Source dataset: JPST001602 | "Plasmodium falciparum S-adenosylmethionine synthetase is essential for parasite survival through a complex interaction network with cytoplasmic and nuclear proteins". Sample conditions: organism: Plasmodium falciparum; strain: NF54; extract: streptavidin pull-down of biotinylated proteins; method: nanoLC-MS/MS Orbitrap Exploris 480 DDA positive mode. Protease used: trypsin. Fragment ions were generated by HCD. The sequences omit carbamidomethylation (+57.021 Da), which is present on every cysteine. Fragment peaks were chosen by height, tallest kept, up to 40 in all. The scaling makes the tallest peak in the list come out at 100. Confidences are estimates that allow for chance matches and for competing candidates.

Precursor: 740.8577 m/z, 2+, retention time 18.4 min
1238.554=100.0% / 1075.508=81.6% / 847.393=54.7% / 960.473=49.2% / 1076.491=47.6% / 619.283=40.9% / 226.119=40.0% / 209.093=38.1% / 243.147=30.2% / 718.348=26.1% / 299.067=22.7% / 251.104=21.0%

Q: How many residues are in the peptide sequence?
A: Length: 12 residues.

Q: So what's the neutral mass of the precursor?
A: 1479.701 Da, which is the difference m/z − 1.00728 multiplied by 2.

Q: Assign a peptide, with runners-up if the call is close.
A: NKYDIEVSENNR
Certainty: 99%
Other candidates: none

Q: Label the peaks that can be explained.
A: 226.119 -> b2-NH3, 243.147 -> b2, 619.283 -> y5, 718.348 -> y6, 847.393 -> y7, 960.473 -> y8, 1075.508 -> y9, 1238.554 -> y10

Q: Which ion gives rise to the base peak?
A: m/z 1238.554 is identified as y10, representing the last 10 residues (YDIEVSENNR), charge 1+.

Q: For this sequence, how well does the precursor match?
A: The theoretical value, m/z 740.8550, yields a relative error of +3.7 ppm.

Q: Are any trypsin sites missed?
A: Total missed: 1 (after K2).